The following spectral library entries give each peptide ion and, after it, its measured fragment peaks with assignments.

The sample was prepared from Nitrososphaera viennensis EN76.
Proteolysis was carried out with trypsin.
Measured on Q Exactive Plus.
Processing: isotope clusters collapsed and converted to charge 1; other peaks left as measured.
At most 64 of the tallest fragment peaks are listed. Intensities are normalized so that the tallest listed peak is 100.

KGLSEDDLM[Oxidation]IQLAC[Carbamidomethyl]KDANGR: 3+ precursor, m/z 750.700
163.480 13
175.118 18 y1
186.125 14 b2
199.364 16
256.034 12
277.620 14
285.772 14
299.207 16 b3
417.220 19 y4
503.228 15 b9 2+
649.230 16
729.694 28
820.372 48 y7
858.418 18 b8
885.952 18
891.411 100 y8
1004.491 90 y9
1005.475 67
1132.542 16 y10
Confidence: 99%

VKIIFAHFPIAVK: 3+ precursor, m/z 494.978
110.071 17 imm(H)
118.713 1
120.081 12 imm(F)
129.102 100 y1-H2O
130.086 9 y1-NH3
130.951 2
147.113 19 y1
178.706 1
183.150 5
191.117 1
199.180 14
204.252 1
206.060 1
211.144 2 b2-NH3
223.331 2
227.176 7
228.172 4 b2
246.026 1
246.182 1 y2
264.452 1
274.308 2
278.570 1
282.181 3 internal PIA
304.701 1
317.219 4 y3
374.243 2 internal IIF
381.252 1 internal PIAV
406.197 1
406.246 2 y7 2+
465.294 2
482.380 1
515.291 1
527.354 14 y5
570.347 2
571.841 2 y10 2+
612.603 2
640.513 1
674.421 4 y6
811.486 2 y7
849.448 1
883.499 1
1010.573 2
1065.568 1
1191.353 1
1527.409 1
Confidence: 99%